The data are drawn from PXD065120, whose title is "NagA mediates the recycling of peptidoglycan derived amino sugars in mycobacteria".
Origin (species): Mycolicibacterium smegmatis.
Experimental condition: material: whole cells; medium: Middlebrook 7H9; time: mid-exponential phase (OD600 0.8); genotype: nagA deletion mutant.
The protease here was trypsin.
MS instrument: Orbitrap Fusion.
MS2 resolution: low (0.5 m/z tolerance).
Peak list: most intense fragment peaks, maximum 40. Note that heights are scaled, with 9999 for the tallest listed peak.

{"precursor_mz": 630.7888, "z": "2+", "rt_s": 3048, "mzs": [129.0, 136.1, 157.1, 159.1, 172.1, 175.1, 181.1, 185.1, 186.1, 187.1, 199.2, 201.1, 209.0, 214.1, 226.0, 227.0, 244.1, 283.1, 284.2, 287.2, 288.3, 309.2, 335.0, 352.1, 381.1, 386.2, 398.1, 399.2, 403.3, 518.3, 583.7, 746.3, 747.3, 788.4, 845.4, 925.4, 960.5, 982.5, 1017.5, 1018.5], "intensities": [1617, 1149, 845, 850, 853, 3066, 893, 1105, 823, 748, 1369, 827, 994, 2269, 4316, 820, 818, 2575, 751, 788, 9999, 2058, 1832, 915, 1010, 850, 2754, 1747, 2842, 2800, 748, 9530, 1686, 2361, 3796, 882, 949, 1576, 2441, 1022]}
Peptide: ENGDVDLDDLR
Match probability: 0.99
Not ruled out: -
Modified residues: none; Elemental formula: C50H81N15O23; Calculated mass: 1259.5630 Da; Mass error: +0.1 ppm; Explained intensity: 63%
Fragment assignments:
| m/z | ion |
|---|---|
| 288.3 | y2 |
| 746.3 | y6 |
| 226.0 | b2-18 |
| 845.4 | y7 |
| 175.1 | y1 |
| 403.3 | y3 |
| 518.3 | y4 |
| 398.1 | b4-18 |
| 283.1 | b3-18 |
| 1017.5 | y9 |
| 747.3 | y6+i |
| 1018.5 | y9+i |
| 960.5 | y8 |
| 386.2 | y3-17 |
| 157.1 | y1-18 |
| 244.1 | b2 |